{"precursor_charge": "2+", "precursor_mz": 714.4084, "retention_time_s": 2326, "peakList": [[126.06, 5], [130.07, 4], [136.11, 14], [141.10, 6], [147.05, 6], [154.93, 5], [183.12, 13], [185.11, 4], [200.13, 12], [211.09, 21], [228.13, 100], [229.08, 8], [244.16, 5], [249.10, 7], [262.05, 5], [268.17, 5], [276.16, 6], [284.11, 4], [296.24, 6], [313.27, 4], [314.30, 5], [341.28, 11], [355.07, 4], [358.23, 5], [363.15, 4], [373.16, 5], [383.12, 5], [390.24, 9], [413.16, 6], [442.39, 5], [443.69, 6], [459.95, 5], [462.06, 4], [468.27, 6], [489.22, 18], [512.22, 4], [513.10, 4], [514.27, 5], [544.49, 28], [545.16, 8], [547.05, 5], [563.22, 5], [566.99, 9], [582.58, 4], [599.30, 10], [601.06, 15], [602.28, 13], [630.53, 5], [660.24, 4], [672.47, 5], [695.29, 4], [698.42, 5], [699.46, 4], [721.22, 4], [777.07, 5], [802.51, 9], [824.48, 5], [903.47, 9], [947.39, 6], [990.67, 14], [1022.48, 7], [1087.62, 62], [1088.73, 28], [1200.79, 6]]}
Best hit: LNLPSTSIIVQDK, 0.99
Modified residues: none
Error: -0.6 ppm
From protein: Peptide chain release factor 3 (prfC, B8I1W2)
Location: 489-501
Organism: Ruminiclostridium cellulolyticum
Residues whose order the peaks leave open: L1-N2
Fragment ions: b2 228.13, y10 1087.62, y10 2+ 544.49, y10 iso1 1088.73, b2-NH3 211.09, y4 489.22, y11 2+ 601.06, y9 990.67, a2 200.13, b3 341.28, y3 390.24, y7 802.51, y8 903.47, y11 1200.79, y1 147.05, y6-NH3 698.42, y2-H2O 244.16, y3-NH3 373.16, y2 262.05, y6 2+ 358.23, a3 313.27, y1-NH3 130.07

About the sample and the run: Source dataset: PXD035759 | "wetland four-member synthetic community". The sample: organism: Ruminiclostridium cellulolyticum + Desulfovibrio vulgaris + Methanospirillum hungatei + Methanosaeta concilii; strain: H10 + Hildenborough + JF-1 + GP6; material: cells (quad-culture cell pellet); medium: modified VM medium with 10 g/L cellulose. The protein sample was treated with trypsin for digestion. Mass spectrometer LTQ Orbitrap Elite, fragmentation HCD. Expect fragment mass errors of up to 0.5 m/z.